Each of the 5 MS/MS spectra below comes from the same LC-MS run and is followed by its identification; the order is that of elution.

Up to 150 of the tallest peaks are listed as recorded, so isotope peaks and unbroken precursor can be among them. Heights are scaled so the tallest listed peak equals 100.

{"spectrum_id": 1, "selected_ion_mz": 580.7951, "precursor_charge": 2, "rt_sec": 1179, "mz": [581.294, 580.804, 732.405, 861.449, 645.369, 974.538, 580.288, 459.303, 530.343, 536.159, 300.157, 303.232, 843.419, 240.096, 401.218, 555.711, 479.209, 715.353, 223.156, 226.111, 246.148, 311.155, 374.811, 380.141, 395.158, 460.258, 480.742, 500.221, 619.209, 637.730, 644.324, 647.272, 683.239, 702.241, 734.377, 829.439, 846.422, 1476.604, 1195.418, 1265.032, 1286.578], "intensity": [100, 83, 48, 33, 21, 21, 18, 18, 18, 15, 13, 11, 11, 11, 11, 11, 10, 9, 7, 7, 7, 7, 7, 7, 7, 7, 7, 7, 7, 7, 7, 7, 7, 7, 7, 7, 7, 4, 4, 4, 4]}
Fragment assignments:
y4	459.303
y5	530.343
y6	645.369
y7	732.405
y8	861.449
y9	974.538
b3	300.157
precursor++	580.804
Leading candidate: GELESDAGVRK
Probability correct: 99%
Chemical formula: C47H81N15O19 | Bonds covered: 6 of 10 | Protein match: Sodium/potassium-transporting ATPase subunit beta (atp1b1a, A0A8C7LFX7) | Species: Oncorhynchus mykiss

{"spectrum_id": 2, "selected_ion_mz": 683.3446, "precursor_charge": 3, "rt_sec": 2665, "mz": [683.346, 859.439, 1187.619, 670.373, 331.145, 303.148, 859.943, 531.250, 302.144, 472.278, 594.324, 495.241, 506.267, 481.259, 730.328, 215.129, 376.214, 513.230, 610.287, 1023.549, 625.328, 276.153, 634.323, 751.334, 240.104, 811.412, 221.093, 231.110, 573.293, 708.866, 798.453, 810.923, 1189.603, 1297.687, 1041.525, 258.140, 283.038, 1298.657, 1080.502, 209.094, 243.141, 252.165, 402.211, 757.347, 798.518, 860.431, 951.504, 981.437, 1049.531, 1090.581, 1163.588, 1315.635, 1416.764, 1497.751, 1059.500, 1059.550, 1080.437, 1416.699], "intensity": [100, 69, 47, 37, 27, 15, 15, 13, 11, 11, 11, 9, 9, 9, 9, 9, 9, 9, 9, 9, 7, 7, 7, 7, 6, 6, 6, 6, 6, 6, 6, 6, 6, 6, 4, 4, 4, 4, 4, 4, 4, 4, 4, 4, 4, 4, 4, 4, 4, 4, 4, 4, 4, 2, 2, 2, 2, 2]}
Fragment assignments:
y2	276.153
y4	472.278
y6	670.373
y9	1090.581
y10	1187.619
y10++	594.324
y12	1416.764
y12++	708.866
y14++	810.923
y15++	859.439
b3	331.145
y2-H2O	258.140
y11-H2O	1297.687
y11-NH3	1298.657
a3	303.148
precursor+++	683.346
y15++ 13C	859.943
Leading candidate: LGC(cam)PGFTQPEYKPTPVEK
Probability correct: 90%
Chemical formula: C93H142N22O28S | Bonds covered: 8 of 17

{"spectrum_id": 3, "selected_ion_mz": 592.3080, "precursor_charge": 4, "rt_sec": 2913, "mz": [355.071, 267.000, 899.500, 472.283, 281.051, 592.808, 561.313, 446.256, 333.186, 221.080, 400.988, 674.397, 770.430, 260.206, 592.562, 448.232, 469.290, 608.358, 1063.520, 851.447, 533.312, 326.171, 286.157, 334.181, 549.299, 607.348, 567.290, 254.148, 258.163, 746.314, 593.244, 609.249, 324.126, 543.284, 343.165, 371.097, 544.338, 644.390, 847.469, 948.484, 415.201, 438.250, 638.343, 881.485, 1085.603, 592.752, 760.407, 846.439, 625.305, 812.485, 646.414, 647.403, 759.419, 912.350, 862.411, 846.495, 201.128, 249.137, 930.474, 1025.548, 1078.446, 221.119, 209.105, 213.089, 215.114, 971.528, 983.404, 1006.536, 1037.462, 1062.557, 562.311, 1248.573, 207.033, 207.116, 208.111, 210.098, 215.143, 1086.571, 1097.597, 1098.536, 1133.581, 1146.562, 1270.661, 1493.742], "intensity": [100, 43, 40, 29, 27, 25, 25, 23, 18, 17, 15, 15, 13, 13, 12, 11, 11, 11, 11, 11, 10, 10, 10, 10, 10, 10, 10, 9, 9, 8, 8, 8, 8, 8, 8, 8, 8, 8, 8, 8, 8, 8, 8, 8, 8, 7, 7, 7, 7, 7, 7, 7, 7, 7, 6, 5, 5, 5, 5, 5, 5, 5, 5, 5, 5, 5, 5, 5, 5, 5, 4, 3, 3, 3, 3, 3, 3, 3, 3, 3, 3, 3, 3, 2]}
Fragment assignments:
y4	446.256
y6	644.390
y7	759.419
y8	846.439
y11	1133.581
y11++	567.290
y21++	1086.571
b5	448.232
b6	561.313
b7	674.397
b10	1025.548
y9-NH3	930.474
b6 13C	562.311
Leading candidate: HGPVGLIHVDAHADTSDVVLGEK
Probability correct: 90%
Chemical formula: C103H164N30O34 | Bonds covered: 10 of 22

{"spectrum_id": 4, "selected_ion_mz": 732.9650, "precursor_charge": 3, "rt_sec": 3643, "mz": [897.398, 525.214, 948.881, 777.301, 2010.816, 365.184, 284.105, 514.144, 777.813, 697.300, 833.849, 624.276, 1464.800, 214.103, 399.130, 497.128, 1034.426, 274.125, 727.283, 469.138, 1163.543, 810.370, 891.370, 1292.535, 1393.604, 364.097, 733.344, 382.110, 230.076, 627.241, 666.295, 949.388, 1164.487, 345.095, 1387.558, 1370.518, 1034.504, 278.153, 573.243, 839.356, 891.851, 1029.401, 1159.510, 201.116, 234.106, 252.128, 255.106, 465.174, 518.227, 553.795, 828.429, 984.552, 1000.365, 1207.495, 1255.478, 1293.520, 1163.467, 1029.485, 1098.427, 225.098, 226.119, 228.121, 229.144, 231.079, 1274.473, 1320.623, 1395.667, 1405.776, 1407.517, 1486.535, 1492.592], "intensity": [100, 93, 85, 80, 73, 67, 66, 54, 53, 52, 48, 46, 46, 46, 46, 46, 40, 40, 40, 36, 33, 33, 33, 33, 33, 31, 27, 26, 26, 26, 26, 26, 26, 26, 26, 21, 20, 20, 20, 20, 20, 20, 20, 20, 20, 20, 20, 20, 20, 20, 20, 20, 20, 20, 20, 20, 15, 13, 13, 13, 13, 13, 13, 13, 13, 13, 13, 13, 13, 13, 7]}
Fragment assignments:
y2	278.153
y3	365.184
y4	525.214
y5	624.276
y6	810.370
y7	897.398
y10	1292.535
y11	1393.604
y11++	697.300
y12++	777.301
y13++	833.849
y14++	891.370
y15++	948.881
y16	2010.816
y9-H2O++	573.243
b2-NH3	284.105
b3-NH3	399.130
b5-NH3	627.241
b11-NH3	1370.518
precursor-NH3+++	727.283
internal HS	225.098
internal ND	230.076
y15++ 13C	949.388
Leading candidate: WNDDLC(cam)TEEHSWVC(cam)SMK
Probability correct: 99%
Chemical formula: C92H133N25O32S3 | Bonds covered: 13 of 16 | Protein match: C-type lectin domain-containing protein (GSONMT00026718001, A0A060YM22) | Species: Oncorhynchus mykiss

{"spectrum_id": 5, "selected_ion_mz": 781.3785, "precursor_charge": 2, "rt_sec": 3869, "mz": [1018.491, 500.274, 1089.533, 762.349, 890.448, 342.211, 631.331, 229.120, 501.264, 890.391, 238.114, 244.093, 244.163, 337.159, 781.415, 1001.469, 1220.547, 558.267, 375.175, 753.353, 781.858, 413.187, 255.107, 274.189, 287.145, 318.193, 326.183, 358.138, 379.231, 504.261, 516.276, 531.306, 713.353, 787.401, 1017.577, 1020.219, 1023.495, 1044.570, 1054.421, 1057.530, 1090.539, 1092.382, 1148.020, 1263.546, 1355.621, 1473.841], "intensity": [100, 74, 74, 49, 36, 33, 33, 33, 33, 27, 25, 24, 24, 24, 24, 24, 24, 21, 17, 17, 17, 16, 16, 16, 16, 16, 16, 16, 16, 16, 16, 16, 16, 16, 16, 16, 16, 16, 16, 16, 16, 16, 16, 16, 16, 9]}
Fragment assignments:
y2	274.189
y4	500.274
y5	631.331
y6	762.349
y8	1018.491
y9	1089.533
y10	1220.547
b2	229.120
b3	342.211
y8-NH3	1001.469
y9 13C	1090.539
Leading candidate: LDLMAQQMMPEVR
Probability correct: 99%
Chemical formula: C65H112N18O20S3 | Bonds covered: 8 of 12

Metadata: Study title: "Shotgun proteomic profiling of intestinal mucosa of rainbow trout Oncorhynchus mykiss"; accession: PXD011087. The biological material was derived from Oncorhynchus mykiss. Rainbow trout were bath-exposed to Yersinia ruckeri biotype 1 (CSF007-82) or biotype 2 (A7959-11), or mock-exposed to sterile broth, and the posterior intestinal mucosa was sampled to profile proteome changes. Pools of three fish form three biological replicates per group; these runs are the information-dependent acquisition runs at 3 days post exposure. Sample conditions: material: posterior intestinal mucosa; treatment: Yersinia ruckeri biotype 1 (CSF007-82) bath exposure; time: 3 days post exposure; extract: FASP tryptic digest. Protease for the digest: trypsin. The instrument was TripleTOF 5600.